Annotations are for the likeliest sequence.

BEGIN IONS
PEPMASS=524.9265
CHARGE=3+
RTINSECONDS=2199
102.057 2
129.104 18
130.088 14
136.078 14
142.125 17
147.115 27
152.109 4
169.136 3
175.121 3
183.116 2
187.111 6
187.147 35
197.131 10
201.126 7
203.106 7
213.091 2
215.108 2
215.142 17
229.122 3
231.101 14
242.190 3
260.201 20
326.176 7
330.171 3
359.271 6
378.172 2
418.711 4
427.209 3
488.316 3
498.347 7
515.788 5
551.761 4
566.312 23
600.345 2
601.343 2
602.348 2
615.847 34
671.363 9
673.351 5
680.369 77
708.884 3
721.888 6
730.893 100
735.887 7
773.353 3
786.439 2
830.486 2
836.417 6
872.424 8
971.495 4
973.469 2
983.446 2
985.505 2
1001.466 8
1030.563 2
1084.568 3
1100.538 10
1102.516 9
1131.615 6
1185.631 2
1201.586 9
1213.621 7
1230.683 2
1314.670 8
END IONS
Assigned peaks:
y1 +R: 175.121
y4 +PLL: 498.347
y6 +C(+57.02)Q: 786.439
imm. Y: 136.078
Putative IDs:
  GTHYC(+57.02)PAC(+57.02)QPLLR (55%)
  anything else (45%)
Measured neutral mass: 1571.758 Da

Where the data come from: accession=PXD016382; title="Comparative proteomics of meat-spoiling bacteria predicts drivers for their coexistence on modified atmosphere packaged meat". Experimental condition: material: bacterial cells; medium: meat simulation medium; time: exponential growth phase. The proteins were cleaved with trypsin. MS2 spectra: HCD, acquired on Q Exactive HF-X.